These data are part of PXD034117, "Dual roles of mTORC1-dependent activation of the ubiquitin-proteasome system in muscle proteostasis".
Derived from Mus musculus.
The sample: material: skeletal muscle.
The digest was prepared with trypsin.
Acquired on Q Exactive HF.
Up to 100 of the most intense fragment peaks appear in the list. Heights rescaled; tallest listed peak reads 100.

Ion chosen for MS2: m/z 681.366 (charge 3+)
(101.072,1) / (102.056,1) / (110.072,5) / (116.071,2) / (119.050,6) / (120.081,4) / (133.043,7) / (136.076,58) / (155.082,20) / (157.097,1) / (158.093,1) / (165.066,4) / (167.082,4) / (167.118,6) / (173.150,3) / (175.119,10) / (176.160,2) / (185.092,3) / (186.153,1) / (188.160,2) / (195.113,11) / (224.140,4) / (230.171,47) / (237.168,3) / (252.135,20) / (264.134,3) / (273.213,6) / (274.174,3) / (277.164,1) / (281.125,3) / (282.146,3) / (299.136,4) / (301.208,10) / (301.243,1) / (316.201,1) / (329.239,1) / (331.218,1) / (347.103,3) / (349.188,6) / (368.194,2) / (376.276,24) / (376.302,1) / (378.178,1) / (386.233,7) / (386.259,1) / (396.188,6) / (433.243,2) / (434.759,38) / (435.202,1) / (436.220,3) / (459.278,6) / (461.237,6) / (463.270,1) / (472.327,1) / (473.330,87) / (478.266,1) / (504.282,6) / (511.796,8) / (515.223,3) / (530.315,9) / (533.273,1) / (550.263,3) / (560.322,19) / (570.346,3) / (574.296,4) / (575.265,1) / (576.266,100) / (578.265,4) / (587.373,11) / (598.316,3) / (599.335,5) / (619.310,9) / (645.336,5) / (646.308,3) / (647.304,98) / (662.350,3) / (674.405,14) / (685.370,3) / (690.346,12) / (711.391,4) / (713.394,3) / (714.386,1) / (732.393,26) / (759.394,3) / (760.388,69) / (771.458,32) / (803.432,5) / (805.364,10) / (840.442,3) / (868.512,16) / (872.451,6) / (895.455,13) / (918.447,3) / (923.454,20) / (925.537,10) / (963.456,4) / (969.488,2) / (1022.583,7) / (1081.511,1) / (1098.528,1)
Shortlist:
#1 [TMT6plex]-AC[Carbamidomethyl]DALYPPGPPSNPK[TMT6plex] (0.99)
Modifications: a TMT 6/10/11-plex tag on the N-terminus, carbamidomethylation on C2 and a TMT 6/10/11-plex tag on K15; Monoisotopic mass: 2041.0708 Da; Explained intensity: 82%; Cleavages seen: 14 of 14; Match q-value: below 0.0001; Species: Mus musculus; Residues the ladder does not order: none
Fragment ions:
133.043,imm(C(cam))
136.076,imm(Y)
155.082,int(PG)
157.097,int(PS-CO)
167.082,int(PS-H2O)
167.118,int(PP-CO)
185.092,int(PS)
195.113,int(PP)
230.171,intact tag
237.168,y2^2
252.135,int(PPG)
264.134,int(PPS-H2O)
273.213,a1
281.125,int(PSN-H2O)
282.146,int(PPS)
299.136,int(PSN)
301.208,b1
347.103,int(C[Carbamidomethyl]DA)
349.188,int(PPGP)
376.276,y1
386.233,y5^2
396.188,int(PPSN)
433.243,a2
434.759,y6^2
436.220,int(PGPPS)
461.237,b2
463.270,y7^2
473.330,y2
511.796,y8^2
533.273,int(PPGPPS)
550.263,int(PGPPSN)
560.322,y9^2
570.346,y3-NH3
576.266,b3
587.373,y3
619.310,a4
647.304,b4
674.405,y4
732.393,a5
760.388,b5
771.458,y5
868.512,y6
895.455,a6
923.454,b6
925.537,y7
1022.583,y8
Looks chimeric with: [TMT6plex]-TQAC[Carbamidomethyl]LC[Carbamidomethyl]YIC[Carbamidomethyl]AGNVER [z=3] - y1 175.119, b2 459.278, b3 530.315, y5 574.296, y6 645.336, b4 690.346, b5 803.432, y7 805.364, y8 918.447, b6 963.456, y9 1081.511